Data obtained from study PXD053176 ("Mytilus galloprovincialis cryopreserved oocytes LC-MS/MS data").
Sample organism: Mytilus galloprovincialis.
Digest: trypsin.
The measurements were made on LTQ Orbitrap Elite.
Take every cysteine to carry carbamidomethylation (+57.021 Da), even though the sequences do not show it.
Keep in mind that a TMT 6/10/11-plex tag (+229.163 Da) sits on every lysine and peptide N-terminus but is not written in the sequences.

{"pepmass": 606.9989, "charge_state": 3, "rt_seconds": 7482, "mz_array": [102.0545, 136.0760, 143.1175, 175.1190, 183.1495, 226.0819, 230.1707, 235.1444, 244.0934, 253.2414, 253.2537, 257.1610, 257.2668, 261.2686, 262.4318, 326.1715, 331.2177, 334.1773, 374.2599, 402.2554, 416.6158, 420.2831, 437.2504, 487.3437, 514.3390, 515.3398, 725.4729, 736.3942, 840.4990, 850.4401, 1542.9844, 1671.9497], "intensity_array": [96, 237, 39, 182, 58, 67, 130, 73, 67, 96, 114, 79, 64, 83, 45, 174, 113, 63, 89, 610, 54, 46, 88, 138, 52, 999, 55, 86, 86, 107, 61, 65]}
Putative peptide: TALPLDENEGIYVR
Probability correct: 0.50
Other candidates: TAIPLDENEGIYVR, 0.50
Ion assignments, assuming the first:
102.05 immonium E
136.08 immonium Y
175.12 y1
226.08 internal EN-H2O
230.17 cleaved tag
244.09 internal EN
257.16 y2-NH3
326.17 internal PLD
331.22 b1
334.18 internal GIY
374.26 a2
402.26 b2
437.25 y3
487.34 a3
515.34 b3
725.47 b5
736.39 y6
840.50 b6
850.44 y7